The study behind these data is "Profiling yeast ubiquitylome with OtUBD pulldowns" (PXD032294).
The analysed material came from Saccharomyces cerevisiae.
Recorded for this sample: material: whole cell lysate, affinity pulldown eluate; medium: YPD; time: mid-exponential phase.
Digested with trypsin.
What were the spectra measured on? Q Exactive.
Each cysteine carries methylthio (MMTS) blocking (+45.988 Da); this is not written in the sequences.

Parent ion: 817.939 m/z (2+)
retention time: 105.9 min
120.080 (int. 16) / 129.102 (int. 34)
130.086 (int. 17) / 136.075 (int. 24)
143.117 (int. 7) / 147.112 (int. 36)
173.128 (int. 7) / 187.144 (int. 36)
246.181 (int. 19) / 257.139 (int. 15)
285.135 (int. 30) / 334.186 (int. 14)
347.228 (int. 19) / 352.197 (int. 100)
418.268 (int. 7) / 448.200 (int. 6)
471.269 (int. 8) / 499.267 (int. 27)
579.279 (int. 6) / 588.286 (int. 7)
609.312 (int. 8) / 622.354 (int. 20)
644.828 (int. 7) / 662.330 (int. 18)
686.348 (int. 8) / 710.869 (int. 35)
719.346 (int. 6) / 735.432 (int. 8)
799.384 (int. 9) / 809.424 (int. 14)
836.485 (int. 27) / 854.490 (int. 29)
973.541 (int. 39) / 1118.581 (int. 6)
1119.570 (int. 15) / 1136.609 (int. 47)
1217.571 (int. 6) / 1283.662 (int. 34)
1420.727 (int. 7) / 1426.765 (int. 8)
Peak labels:
  147.112 y1 +K
  246.181 y2 +V
  347.228 y3 +T
  418.268 y4 +A
  622.354 y6 +GF
  735.432 y7 +L
  836.485 y8 +T
  973.541 y9 +H
  1136.609 y10 +Y
  1283.662 y11 +F
  1420.727 y12 +H
  710.869 y12^2
  352.197 b3 +TIH
  499.267 b4 +F
  662.330 b5 +Y
  799.384 b6 +H
  609.312 b10^2
  644.828 b11^2 +A
  129.102 y1-18
  130.086 y1-17
  1118.581 y10-18
  1119.570 y10-17
  334.186 b3-18
  686.348 b12-18^2
  187.144 a2
  471.269 a4
  809.424 prec-17^2
  257.139 int. HF-28
  285.135 int. HF
  448.200 int. HFY
  120.080 Imm-F
  136.075 Imm-Y
Rank 1: TIHFYHTLGFATVK
Posterior probability: 99%
Modifications: none
Formula: C79H115N19O19
Explained intensity: 90%
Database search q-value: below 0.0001
Species: Saccharomyces cerevisiae